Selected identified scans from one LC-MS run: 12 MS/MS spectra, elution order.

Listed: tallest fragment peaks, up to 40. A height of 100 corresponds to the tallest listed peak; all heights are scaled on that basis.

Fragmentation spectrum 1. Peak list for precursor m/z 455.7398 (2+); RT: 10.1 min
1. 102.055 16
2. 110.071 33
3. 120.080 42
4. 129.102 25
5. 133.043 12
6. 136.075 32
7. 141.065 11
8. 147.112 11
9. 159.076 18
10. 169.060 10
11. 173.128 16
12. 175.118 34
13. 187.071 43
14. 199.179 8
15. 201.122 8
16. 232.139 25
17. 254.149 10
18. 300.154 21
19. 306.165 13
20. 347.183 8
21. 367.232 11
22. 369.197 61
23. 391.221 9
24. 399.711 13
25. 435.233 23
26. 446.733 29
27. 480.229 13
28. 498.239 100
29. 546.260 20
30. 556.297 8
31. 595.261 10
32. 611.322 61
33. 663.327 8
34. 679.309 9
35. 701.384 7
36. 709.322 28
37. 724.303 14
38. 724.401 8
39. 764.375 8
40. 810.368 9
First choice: EGLIEHGR [0.99]
Assigned peaks:
  175.12 y_1 +R
  232.14 y_2 +G
  369.20 y_3 +H
  498.24 y_4 +E
  611.32 y_5 +I
  306.17 y_5^2
  724.40 y_6 +L
  391.22 y_7^2 +G
  187.07 b_2 +EG
  300.15 b_3 +L
  480.23 y_4-H2O
  169.06 b_2-H2O
  102.06 a_1
  159.08 a_2
  446.73 precursor-H2O^2
  110.07 imm. H

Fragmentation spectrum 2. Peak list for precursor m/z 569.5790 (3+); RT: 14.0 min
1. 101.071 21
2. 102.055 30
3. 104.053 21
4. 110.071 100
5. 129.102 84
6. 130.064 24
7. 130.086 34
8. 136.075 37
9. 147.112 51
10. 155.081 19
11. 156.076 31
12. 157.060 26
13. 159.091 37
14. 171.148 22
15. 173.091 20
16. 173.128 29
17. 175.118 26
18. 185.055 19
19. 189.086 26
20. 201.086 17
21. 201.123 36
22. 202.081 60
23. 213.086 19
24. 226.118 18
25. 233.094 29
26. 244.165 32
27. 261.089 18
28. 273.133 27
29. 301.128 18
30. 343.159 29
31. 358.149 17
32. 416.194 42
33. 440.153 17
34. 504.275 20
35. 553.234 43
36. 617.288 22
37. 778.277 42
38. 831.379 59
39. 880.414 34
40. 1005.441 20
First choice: SNNWAESSPDDNKDK [0.90]
Assigned peaks:
  147.11 y_1 +K
  504.28 y_4 +NKD
  831.38 y_7 +PDD
  416.19 y_7^2
  1005.44 y_9 +SS
  202.08 b_2 +SN
  129.10 y_1-H2O
  130.09 y_1-NH3
  185.06 b_2-NH3
  102.06 imm. E
  159.09 imm. W

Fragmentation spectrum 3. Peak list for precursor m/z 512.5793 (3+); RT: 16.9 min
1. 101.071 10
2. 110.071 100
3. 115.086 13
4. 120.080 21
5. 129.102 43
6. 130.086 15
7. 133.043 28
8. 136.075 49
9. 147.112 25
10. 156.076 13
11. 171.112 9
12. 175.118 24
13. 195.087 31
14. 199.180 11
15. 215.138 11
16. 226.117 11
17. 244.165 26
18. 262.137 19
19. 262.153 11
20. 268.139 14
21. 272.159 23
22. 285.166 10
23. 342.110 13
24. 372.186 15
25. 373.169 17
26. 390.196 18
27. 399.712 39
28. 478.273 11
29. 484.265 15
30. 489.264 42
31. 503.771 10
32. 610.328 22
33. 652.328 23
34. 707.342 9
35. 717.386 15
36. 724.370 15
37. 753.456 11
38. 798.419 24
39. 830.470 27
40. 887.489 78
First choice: QRPIDNC[+57.0215]YVQDK [0.99]
Assigned peaks:
  147.11 y_1 +K
  262.14 y_2 +D
  390.20 y_3 +Q
  489.26 y_4 +V
  652.33 y_5 +Y
  285.17 b_2 +QR
  610.33 b_5 +PID
  724.37 b_6 +N
  129.10 y_1-H2O
  130.09 y_1-NH3
  372.19 y_3-H2O
  373.17 y_3-NH3
  268.14 b_2-NH3
  478.27 b_4-NH3
  707.34 b_6-NH3
  101.07 a_1
  133.04 imm. C(cam)
  136.08 imm. Y

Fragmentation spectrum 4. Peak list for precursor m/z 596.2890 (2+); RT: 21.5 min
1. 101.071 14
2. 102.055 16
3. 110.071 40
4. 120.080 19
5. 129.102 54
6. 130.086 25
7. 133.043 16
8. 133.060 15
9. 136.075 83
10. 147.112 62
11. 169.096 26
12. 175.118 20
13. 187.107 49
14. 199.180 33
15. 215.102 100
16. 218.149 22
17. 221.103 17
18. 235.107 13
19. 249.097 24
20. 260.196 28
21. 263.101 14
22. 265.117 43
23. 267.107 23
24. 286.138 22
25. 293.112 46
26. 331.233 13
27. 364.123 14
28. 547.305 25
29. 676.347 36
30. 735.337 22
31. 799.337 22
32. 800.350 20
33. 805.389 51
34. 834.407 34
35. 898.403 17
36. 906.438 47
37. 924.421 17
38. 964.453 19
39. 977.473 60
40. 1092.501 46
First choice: VDATEESELAK [0.99]
Assigned peaks:
  147.11 y_1 +K
  218.15 y_2 +A
  331.23 y_3 +L
  547.31 y_5 +SE
  676.35 y_6 +E
  805.39 y_7 +E
  906.44 y_8 +T
  977.47 y_9 +A
  1092.50 y_10 +D
  215.10 b_2 +VD
  286.14 b_3 +A
  129.10 y_1-H2O
  130.09 y_1-NH3
  187.11 a_2
  102.06 imm. E

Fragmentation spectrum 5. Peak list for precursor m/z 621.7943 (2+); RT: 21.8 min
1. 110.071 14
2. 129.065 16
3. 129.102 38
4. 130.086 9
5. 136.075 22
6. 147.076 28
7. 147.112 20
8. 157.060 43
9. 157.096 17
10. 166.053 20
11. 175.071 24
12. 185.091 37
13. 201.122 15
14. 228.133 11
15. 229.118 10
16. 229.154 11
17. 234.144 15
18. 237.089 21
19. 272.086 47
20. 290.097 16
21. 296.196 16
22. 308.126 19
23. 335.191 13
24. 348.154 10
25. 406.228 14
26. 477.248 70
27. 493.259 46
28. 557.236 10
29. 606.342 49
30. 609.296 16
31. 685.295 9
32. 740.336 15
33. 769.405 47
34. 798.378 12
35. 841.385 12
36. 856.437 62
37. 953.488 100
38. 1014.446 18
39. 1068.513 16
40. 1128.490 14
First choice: SSDPSYLSATSK [0.99]
Assigned peaks:
  147.11 y_1 +K
  234.14 y_2 +S
  335.19 y_3 +T
  406.23 y_4 +A
  493.26 y_5 +S
  606.34 y_6 +L
  769.41 y_7 +Y
  856.44 y_8 +S
  953.49 y_9 +P
  477.25 y_9^2
  1068.51 y_10 +D
  175.07 b_2 +SS
  290.10 b_3 +D
  129.10 y_1-H2O
  130.09 y_1-NH3
  157.06 b_2-H2O
  272.09 b_3-H2O
  147.08 a_2
  157.10 internal PS-CO
  185.09 internal PS
  201.12 internal LS
  348.15 internal PSY
  136.08 imm. Y

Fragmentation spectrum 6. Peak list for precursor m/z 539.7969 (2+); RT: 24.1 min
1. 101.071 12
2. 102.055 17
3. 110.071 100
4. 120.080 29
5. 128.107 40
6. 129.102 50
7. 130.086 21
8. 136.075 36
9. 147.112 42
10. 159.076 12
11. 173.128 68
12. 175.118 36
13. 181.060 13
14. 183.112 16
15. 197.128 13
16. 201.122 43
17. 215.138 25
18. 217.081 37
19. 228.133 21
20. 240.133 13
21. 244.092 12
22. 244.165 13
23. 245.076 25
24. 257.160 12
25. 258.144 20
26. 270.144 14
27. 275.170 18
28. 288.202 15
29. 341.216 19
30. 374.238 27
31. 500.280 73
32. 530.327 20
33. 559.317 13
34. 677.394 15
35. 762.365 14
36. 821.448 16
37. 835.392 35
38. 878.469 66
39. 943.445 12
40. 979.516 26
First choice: VTGGSFGVVQK [0.99]
Assigned peaks:
  147.11 y_1 +K
  275.17 y_2 +Q
  374.24 y_3 +V
  530.33 y_5 +GV
  677.39 y_6 +F
  821.45 y_8 +GS
  878.47 y_9 +G
  979.52 y_10 +T
  201.12 b_2 +VT
  258.14 b_3 +G
  129.10 y_1-H2O
  130.09 y_1-NH3
  257.16 y_2-H2O
  183.11 b_2-H2O
  240.13 b_3-H2O
  173.13 a_2
  159.08 internal TG
  228.13 internal VQ
  101.07 imm. Q
  120.08 imm. F

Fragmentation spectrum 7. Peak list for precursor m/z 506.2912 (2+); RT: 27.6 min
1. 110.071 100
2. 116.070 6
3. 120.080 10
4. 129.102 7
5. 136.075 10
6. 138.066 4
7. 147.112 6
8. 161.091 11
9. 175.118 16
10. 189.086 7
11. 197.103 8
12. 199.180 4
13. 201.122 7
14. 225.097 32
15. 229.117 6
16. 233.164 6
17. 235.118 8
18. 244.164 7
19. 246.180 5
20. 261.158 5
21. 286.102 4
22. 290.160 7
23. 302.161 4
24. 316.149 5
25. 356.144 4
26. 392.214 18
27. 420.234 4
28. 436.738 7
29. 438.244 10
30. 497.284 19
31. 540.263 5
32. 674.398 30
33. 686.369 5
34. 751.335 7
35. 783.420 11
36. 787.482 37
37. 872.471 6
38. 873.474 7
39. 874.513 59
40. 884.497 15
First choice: HSIGMVVIR [0.99]
Assigned peaks:
  175.12 y_1 +R
  674.40 y_6
  787.48 y_7 +I
  874.51 y_8 +S
  225.10 b_2 +HS
  197.10 a_2
  497.28 precursor-H2O^2
  201.12 internal SI
  110.07 imm. H

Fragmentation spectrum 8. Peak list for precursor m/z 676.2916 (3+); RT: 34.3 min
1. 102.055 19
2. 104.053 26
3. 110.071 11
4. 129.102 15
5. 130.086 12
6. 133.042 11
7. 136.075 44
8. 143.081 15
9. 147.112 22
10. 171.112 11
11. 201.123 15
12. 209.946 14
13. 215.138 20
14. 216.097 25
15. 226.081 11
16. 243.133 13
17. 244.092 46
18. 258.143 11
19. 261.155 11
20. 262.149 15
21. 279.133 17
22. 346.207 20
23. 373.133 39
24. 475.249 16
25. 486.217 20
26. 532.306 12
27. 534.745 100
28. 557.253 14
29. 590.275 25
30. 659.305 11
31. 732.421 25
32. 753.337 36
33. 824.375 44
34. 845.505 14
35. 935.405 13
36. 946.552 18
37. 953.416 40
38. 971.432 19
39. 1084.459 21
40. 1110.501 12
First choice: NEEIAANNSMEAYDEAQK [0.99]
Assigned peaks:
  147.11 y_1 +K
  346.21 y_3 +AQ
  475.25 y_4 +E
  590.28 y_5 +D
  753.34 y_6 +Y
  824.38 y_7 +A
  953.42 y_8 +E
  1084.46 y_9 +M
  244.09 b_2 +NE
  373.13 b_3 +E
  486.22 b_4 +I
  557.25 b_5 +A
  129.10 y_1-H2O
  130.09 y_1-NH3
  258.14 y_2-NH3
  935.41 y_8-H2O
  226.08 b_2-H2O
  216.10 a_2
  143.08 internal AA
  215.14 internal EI-CO
  243.13 internal EI
  102.06 imm. E
  104.05 imm. M
  136.08 imm. Y

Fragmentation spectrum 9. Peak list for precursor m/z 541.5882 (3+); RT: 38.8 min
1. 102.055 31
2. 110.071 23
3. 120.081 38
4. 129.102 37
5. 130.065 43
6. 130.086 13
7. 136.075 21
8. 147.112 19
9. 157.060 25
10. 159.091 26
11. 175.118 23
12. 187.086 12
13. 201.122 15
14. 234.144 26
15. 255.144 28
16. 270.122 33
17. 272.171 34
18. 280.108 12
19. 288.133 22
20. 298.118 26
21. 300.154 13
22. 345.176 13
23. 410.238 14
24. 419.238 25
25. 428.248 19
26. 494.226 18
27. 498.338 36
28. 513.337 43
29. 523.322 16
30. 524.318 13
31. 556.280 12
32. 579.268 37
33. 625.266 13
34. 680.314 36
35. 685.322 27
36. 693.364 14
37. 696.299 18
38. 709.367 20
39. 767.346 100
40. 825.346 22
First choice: KNAQNELEAMMESK [0.99]
Assigned peaks:
  147.11 y_1 +K
  234.14 y_2 +S
  494.23 y_4 +ME
  625.27 y_5 +M
  696.30 y_6 +A
  825.35 y_7 +E
  556.28 b_5
  685.32 b_6 +E
  129.10 y_1-H2O
  130.09 y_1-NH3
  345.18 y_3-H2O
  102.06 imm. E

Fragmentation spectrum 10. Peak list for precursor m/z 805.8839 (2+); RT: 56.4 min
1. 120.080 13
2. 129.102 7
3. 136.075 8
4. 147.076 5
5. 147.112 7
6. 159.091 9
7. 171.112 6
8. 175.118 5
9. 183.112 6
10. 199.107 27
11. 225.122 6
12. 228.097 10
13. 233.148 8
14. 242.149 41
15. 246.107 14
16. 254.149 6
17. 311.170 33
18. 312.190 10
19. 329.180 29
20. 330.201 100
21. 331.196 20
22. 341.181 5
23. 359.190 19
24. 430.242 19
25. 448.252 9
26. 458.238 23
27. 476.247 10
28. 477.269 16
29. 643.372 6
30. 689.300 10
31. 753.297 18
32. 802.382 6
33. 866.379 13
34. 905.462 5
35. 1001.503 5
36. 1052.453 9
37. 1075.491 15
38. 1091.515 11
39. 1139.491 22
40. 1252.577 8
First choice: TSGLISWLGNM[+15.9949]QC[+57.0215]K [0.99]
Assigned peaks:
  147.11 y_1 +K
  753.30 y_6
  866.38 y_7 +L
  1052.45 y_8 +W
  1139.49 y_9 +S
  1252.58 y_10 +I
  246.11 b_3 +TSG
  359.19 b_4 +L
  129.10 y_1-H2O
  689.30 y_6-CH4SO
  802.38 y_7-CH4SO
  1075.49 y_9-CH4SO
  228.10 b_3-H2O
  341.18 b_4-H2O
  331.20 a_4
  159.09 imm. W

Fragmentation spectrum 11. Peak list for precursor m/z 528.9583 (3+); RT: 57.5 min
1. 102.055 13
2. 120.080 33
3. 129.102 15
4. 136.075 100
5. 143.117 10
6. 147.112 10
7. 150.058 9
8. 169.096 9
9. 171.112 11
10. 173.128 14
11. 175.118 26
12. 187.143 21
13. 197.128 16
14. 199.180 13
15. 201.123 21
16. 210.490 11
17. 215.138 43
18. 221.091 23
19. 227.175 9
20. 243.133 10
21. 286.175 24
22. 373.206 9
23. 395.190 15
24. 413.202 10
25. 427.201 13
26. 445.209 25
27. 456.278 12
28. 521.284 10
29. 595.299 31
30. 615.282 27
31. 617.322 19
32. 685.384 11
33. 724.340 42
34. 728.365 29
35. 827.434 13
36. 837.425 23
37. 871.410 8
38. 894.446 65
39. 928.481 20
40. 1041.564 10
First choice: ESITLLTVITHSDR [0.90]
Assigned peaks:
  175.12 y_1 +R
  615.28 y_5
  728.37 y_6 +I
  827.43 y_7 +V
  928.48 y_8 +T
  1041.56 y_9 +L
  521.28 y_9^2
  413.20 b_4-H2O
  102.06 a_1

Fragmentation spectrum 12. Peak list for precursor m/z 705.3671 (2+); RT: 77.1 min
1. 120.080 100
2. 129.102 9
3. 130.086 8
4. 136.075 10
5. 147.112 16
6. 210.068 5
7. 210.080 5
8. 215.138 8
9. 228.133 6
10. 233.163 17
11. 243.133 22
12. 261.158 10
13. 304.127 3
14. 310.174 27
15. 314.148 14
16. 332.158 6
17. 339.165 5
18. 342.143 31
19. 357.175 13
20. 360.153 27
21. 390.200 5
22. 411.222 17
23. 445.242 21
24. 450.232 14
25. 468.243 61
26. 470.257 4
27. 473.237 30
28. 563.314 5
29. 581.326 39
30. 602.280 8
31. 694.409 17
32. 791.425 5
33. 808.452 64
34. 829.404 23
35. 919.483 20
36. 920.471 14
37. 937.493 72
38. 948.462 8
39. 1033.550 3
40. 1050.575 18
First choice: [-17.0265]-QTFLENLLGTYK [0.99]
Assigned peaks:
  147.11 y_1 +K
  310.17 y_2 +Y
  411.22 y_3 +T
  468.24 y_4 +G
  581.33 y_5 +L
  694.41 y_6 +L
  808.45 y_7 +N
  937.49 y_8 +E
  1050.58 y_9 +L
  360.15 b_3 +[-17.0265]-QTF
  473.24 b_4 +L
  602.28 b_5 +E
  829.40 b_7 +NL
  129.10 y_1-H2O
  130.09 y_1-NH3
  450.23 y_4-H2O
  563.31 y_5-H2O
  791.43 y_7-NH3
  919.48 y_8-H2O
  920.47 y_8-NH3
  1033.55 y_9-NH3
  342.14 b_3-H2O
  332.16 a_3
  445.24 a_4
  215.14 internal LE-CO
  228.13 internal NL
  233.16 internal FL-CO
  243.13 internal LE
  261.16 internal FL
  339.17 internal LEN-H2O
  357.18 internal LEN
  390.20 internal FLE
  470.26 internal LENL
  120.08 imm. F
  136.08 imm. Y

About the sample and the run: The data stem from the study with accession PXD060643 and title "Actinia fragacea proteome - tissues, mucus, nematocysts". The sample was sourced from Actinia fragacea. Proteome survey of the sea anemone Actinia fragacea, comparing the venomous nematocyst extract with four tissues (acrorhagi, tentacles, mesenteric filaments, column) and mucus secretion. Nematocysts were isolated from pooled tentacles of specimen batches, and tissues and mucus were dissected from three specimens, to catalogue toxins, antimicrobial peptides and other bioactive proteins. Enzymatic digestion was performed using trypsin. How were the spectra acquired? On Q Exactive HF, using HCD.